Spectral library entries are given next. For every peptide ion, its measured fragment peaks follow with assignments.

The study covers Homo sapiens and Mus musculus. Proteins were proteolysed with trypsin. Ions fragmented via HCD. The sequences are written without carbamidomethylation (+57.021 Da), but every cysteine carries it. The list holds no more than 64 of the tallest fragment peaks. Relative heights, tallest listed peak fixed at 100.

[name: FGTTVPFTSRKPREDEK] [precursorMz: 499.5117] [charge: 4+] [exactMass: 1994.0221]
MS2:
110.071 (4) 113.071 (2) 120.081 (100)[imm(F)]
129.102 (6)[y(1)-H2O+] 130.086 (5)[y(1)-NH3+] 131.081 (4)[internal-GT-CO]
136.075 (2) 147.113 (6)[y(1)+] 159.077 (4)[internal-GT]
173.128 (14)[internal-TV-CO] 175.121 (2) 177.102 (10)[a(2)+]
185.092 (6)[internal-TT-H2O] 201.124 (3)[internal-TV] 203.102 (3)[internal-TT]
205.097 (11)[b(2)+] 214.119 (2) 224.103 (7)
240.135 (3) 242.113 (13) 258.144 (9)[y(2)-H2O+]
260.126 (3) 276.155 (8)[y(2)+] 284.160 (3)
295.177 (4) 323.174 (2) 341.182 (4)
458.243 (5) 458.494 (5) 487.296 (2)
491.256 (3) 495.008 (5)[precursor-H2O++++] 495.263 (4)[precursor-H2O++++ M+1]
497.263 (24)[y(12)+++] 519.272 (2) 530.285 (3)[y(13)+++]
562.293 (3) 567.965 (2) 585.765 (2)
604.650 (3) 607.816 (20) 610.658 (4)
610.984 (5) 623.329 (3)[y(10)++] 623.830 (3)[y(10)++ M+1]
657.354 (3) 672.346 (3) 672.836 (3)
681.345 (11) 688.351 (3)[y(11)-NH3++] 696.863 (6)[y(11)++]
699.356 (2) 730.880 (2) 736.389 (5)[y(12)-H2O++]
736.883 (8)[y(12)-NH3++] 745.216 (2) 745.391 (89)[y(12)++]
758.407 (3) 777.913 (2) 778.402 (3)
786.918 (5) 794.923 (14)[y(13)++] 845.452 (10)[y(14)++]
846.440 (4)
Estimated probability: 99%

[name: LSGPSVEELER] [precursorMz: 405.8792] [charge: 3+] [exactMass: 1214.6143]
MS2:
110.071 (74) 112.087 (4)[imm(R-NH3)] 115.086 (3)
120.081 (11) 129.102 (10) 136.075 (7)
147.112 (7) 155.081 (3) 158.092 (4)[y(1)-NH3+]
175.119 (34)[y(1)+] 177.102 (8) 181.109 (5)
186.124 (4) 192.077 (4) 197.103 (7)
201.123 (9)[b(2)+] 206.092 (3) 207.626 (39)
209.104 (13) 214.130 (6) 229.118 (7)
232.139 (3) 238.124 (80) 256.124 (4)
257.160 (17) 273.136 (3) 273.642 (42)[y(4)++]
301.128 (4) 312.129 (4) 320.135 (4)
321.157 (6) 321.680 (3) 329.157 (65)[y(5)-H2O++]
338.183 (73) 346.182 (11) 383.201 (3)
387.696 (5)[y(6)++] 399.875 (11)[precursor-H2O+++] 414.246 (25)
425.213 (4) 425.732 (4) 439.729 (3)
440.208 (3) 441.255 (3) 442.240 (100)
458.213 (7) 475.240 (62) 513.314 (21)
529.248 (5)[y(4)-NH3+] 530.262 (4) 541.309 (57)[b(6)+]
546.277 (66)[y(4)+] 549.313 (3) 556.258 (3)
571.285 (4) 606.324 (4) 642.357 (18)
657.309 (23)[y(5)-H2O+] 670.351 (63)[b(7)+] 675.319 (68)[y(5)+]
685.302 (3) 713.391 (13) 741.389 (24)
774.387 (10)[y(6)+]
Estimated probability: 85%

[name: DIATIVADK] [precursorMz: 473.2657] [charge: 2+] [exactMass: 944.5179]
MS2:
110.071 (2) 120.081 (3) 129.102 (5)[y(1)-H2O+]
130.086 (2)[y(1)-NH3+] 133.061 (1) 136.076 (4)
141.102 (4) 145.097 (1)[internal-AT-CO] 147.113 (5)[y(1)+]
156.102 (4) 173.091 (2)[internal-AT] 173.128 (2)
175.118 (2) 183.113 (3) 184.097 (1)
185.164 (1)[internal-IV-CO] 187.144 (2)[internal-TI-CO] 201.123 (100)[a(2)+]
213.160 (1)[internal-IV] 215.139 (3)[internal-TI] 229.118 (20)[b(2)+]
233.091 (1) 246.156 (2) 251.103 (1)
262.140 (7)[y(2)+] 268.165 (9)[internal-IAT-H2O] 286.139 (1)[internal-VAD]
286.176 (4)[internal-IAT] 300.156 (2)[b(3)+] 314.207 (1)[internal-TIV]
325.186 (3) 333.177 (11)[y(3)+] 350.206 (2)[y(7)-H2O++]
357.250 (1) 359.240 (1) 383.192 (2)[b(4)-H2O+]
385.245 (4)[internal-ATIV] 401.205 (1)[b(4)+] 432.245 (11)[y(4)+]
438.270 (1) 545.329 (6)[y(5)+] 569.376 (4)
571.303 (1) 581.805 (1) 646.376 (13)[y(6)+]
647.372 (2) 699.404 (6)[y(7)-H2O+] 717.414 (41)[y(7)+]
857.457 (2)
Estimated probability: 99%